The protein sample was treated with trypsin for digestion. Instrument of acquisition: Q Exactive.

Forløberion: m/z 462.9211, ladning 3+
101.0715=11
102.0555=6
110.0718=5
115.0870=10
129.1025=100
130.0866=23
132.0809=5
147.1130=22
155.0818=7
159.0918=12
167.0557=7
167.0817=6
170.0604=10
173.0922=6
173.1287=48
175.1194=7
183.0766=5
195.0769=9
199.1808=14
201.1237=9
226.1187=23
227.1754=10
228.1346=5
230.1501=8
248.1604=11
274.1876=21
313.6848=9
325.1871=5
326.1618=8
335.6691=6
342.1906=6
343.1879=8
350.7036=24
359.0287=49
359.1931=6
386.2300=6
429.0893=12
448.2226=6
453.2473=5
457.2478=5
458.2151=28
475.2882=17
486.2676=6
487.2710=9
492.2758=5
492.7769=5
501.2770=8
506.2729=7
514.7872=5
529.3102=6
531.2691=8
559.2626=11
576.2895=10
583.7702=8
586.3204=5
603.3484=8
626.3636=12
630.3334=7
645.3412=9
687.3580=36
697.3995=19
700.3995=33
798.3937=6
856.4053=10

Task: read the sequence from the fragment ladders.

The precursor is at m/z 462.9211, its charge is 3+, and its neutral mass is 1385.741 Da.

y series, read from the C-terminus, starting from water plus a proton (19.018):
y1 147.1130: +128.0952 = K
y2 248.1604: +101.0474 = T
y4 475.2882: +227.1278 = possibly A + R, or L/I + N, or Q + V (order not shown)
y5 603.3484: +128.0602 = Q
y6 700.3995: +97.0511 = P
Delta (MH+ - last y): 686.35 = a gap of unknown composition

Take a proton (1.007) as the start and read the b series from the N-terminus:
b2 343.1879: +342.1806 = possibly R + W (order not shown)
b3 458.2151: +115.0272 = D
b4 559.2626: +101.0475 = T
b5 687.3580: +128.0954 = K

Result: [342.1806]DTKPQ[227.1278]TK, incomplete where a mass is shown.

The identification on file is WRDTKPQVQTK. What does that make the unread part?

Gap 342.1806 -> WR (342.180)
Gap 227.1278 -> VQ (227.127)
Peptide mass: 1385.742 Da (calculated).

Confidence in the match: secure, 99%
Peak identities: 101.0715 (imm. Q), 129.1025 (y1-H2O), 130.0866 (y1-NH3), 147.1130 (y1), 159.0918 (imm. W), 230.1501 (y2-H2O), 248.1604 (y2), 325.1871 (internal PQV), 326.1618 (b2-NH3), 335.6691 (b5-NH3++), 342.1906 (y6-NH3++), 343.1879 (b2), 350.7036 (y6++), 359.1931 (y3-NH3), 448.2226 (b7-NH3++), 453.2473 (internal PQVQ), 457.2478 (parent-NH3+++), 458.2151 (b3), 475.2882 (y4), 501.2770 (internal RDTK), 506.2729 (b8++), 531.2691 (a4), 559.2626 (b4), 586.3204 (y5-NH3), 603.3484 (y5), 687.3580 (b5), 700.3995 (y6)